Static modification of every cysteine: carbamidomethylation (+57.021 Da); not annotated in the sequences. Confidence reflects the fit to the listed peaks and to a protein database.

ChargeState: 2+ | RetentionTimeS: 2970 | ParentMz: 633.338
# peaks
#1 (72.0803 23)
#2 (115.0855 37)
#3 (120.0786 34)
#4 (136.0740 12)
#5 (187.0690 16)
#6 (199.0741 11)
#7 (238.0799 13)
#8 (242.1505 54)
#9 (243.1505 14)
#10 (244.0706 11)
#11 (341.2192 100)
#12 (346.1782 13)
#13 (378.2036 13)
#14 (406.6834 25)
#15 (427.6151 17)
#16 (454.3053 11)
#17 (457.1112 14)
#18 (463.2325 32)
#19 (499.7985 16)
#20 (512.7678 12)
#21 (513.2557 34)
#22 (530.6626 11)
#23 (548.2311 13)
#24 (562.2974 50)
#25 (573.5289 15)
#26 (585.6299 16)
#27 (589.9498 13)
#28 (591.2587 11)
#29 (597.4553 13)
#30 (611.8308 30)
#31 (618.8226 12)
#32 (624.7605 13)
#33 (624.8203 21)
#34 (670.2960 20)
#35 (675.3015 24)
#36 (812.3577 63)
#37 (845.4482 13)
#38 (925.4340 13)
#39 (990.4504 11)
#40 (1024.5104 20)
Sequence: (carb)-VVVIHDDVNGR 0.85
Elemental formula: C53H88N18O18
Share of listed intensity explained: 56%
Bonds covered: 6 of 10
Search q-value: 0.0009
From protein: Lipoprotein (HFX_0491, I3R1W2)
Position in protein: 144-154
Organism: Haloferax mediterranei
Measured neutral mass: 1264.661 Da
Order not shown by the fragments: D6-V8, N9-R11
Fragment assignments: 346.1782 = y3; 675.3015 = y6; 812.3577 = y7; 406.6834 = y7++; 925.4340 = y8; 463.2325 = y8++; 1024.5104 = y9; 512.7678 = y9++; 562.2974 = y10++; 242.1505 = b2; 341.2192 = b3; 454.3053 = b4; 115.0855 = a1; 624.8203 = parent-NH3++; 72.0803 = immonium V

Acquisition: In terms of species, the sample is from Haloferax mediterranei ATCC 33500. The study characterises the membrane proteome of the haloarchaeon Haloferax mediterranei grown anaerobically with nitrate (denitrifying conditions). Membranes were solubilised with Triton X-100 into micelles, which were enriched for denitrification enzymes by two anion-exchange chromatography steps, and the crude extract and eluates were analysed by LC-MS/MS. The sample: strain: R-4 (ATCC 33500); material: membrane fraction (detergent micelles); genotype: wild type; treatment: anaerobic with 50 mM nitrate (denitrifying); time: 6 days anaerobic incubation; medium: 20% salt water with 0.5% yeast extract; extract: Triton X-100 solubilised membrane proteins; method: reversed-phase peptide LC, positive ESI QTOF, Auto MS/MS. Cleaved with trypsin. Fragmentation | CID.